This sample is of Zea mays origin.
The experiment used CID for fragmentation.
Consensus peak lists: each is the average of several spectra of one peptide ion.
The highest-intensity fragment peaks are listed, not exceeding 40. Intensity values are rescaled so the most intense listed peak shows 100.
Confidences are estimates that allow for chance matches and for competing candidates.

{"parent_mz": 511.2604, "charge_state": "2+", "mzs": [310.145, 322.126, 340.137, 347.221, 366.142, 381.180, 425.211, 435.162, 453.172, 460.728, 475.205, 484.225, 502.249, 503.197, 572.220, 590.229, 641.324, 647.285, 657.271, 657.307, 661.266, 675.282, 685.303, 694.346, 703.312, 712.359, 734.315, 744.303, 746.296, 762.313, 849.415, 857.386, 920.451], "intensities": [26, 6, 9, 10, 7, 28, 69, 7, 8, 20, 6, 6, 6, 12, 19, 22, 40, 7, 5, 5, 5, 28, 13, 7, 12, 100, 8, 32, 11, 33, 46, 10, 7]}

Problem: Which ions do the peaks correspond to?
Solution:
mz,ion
347.221,y3
641.324,y5
712.359,y6
849.415,y7
425.211,y7 2+
920.451,y8
460.728,y8 2+
310.145,b3
381.180,b4
675.282,b6
762.313,b7
694.346,y6-H2O
657.271,b6-H2O
744.303,b7-H2O
857.386,b8-H2O
647.285,a6
734.315,a7
502.249,prec-H2O 2+
340.137,internal HAM
366.142,internal AMY
453.172,internal AMYS
503.197,internal HAMY

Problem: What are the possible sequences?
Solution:
1. TAHAMYSLK, probability 99%

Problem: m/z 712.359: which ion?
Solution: The peak at m/z 712.359 belongs to y6, i.e. the last 6 residues (AMYSLK), charge 1+.